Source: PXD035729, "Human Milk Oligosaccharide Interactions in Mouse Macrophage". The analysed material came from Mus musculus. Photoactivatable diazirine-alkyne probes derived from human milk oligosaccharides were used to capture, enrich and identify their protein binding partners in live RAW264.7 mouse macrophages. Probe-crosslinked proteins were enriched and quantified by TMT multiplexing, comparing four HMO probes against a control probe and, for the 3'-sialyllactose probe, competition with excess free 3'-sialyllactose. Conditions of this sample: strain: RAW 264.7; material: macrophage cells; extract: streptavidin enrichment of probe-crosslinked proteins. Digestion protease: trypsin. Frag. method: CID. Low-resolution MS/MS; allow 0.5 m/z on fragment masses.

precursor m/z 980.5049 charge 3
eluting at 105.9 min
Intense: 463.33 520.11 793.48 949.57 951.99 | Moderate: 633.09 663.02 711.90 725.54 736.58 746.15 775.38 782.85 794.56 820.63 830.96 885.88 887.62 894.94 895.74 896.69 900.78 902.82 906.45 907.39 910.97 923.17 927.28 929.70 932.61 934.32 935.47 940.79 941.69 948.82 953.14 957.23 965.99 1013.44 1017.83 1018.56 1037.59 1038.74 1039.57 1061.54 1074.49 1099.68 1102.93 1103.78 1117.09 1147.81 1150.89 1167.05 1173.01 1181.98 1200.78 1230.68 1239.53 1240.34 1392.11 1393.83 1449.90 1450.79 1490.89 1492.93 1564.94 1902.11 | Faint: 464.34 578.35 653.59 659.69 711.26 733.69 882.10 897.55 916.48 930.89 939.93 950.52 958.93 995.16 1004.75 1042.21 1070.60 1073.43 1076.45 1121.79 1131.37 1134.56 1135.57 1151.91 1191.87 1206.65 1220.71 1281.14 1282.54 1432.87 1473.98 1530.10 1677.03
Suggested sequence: [+229.1629]-FYLNRDPEGQPGGELMLGGTDSK[+229.1629] [confident]
Modified residues: a TMT 6/10/11-plex tag on the N-terminus and a TMT 6/10/11-plex tag on K23
Formula: C123[13C]8H205N31[15N]2O41S
Error: +1.0 ppm
Share of listed intensity explained: 47%
Cleavages seen: 15 of 22
Precursor neutral mass: 2938.493 Da
Specificity: one end was not made by the enzyme
Annotation: b6^2 at 520.11, y6 at 793.48, y2 at 463.33, b21^2 at 1239.53, y7 at 906.45, b6 at 1038.74, y13^2 at 746.15, b16^2 at 1017.83, b17^2 at 1074.49, y5 at 736.58, b8^2 at 633.09, y7 iso1 at 907.39, y12 at 1393.83, y6 iso1 at 794.56, b14^2 at 895.74, b18^2 at 1102.93, b10 at 1449.90, b6 iso1 at 1039.57, y9 at 1150.89, y8 at 1037.59, b20^2 at 1181.98, y13 at 1490.89, y17 at 1902.11, y21^2 at 1200.78, b13^2 at 830.96, b10-17 at 1432.87, b19^2 at 1131.37, b3 at 653.59, y2 iso1 at 464.34, y3 at 578.35, y22^2 or b22^2 at 1282.54, y9 iso1 at 1151.91